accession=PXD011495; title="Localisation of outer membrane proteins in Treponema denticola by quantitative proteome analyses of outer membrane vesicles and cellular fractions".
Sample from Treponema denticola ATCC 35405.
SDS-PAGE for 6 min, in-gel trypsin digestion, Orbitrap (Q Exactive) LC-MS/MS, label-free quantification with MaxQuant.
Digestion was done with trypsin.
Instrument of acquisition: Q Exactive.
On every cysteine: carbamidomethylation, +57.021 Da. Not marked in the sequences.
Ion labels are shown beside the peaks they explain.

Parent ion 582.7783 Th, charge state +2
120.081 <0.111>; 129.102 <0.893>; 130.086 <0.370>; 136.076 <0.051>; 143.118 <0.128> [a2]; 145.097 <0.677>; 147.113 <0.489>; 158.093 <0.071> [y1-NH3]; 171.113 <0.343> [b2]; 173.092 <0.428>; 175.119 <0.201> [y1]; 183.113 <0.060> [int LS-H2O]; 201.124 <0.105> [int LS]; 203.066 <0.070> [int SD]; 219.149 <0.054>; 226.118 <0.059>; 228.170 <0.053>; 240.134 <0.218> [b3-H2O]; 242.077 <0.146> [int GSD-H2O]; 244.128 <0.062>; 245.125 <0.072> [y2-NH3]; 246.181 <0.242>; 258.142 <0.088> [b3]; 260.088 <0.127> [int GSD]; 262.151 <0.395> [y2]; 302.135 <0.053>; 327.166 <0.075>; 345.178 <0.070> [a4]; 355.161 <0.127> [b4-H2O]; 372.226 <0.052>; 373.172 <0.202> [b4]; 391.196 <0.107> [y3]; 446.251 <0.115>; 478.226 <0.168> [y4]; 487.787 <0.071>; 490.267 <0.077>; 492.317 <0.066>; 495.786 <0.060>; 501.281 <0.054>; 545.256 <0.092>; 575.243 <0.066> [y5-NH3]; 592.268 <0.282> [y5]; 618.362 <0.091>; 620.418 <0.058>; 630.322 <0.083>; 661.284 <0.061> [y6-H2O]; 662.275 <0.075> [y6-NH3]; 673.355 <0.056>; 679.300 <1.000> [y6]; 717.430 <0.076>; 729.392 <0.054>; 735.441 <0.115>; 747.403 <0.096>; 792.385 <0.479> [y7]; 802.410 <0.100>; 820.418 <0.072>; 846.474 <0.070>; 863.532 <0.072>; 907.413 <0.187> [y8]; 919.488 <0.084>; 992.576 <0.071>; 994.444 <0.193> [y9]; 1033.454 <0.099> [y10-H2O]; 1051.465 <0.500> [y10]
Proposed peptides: {"LGSDLSNSESR": "high, 99%"}
Source protein: Uncharacterized protein (TDE_2244, Q73KH4); Protein positions: 220-230; Taxon: Treponema denticola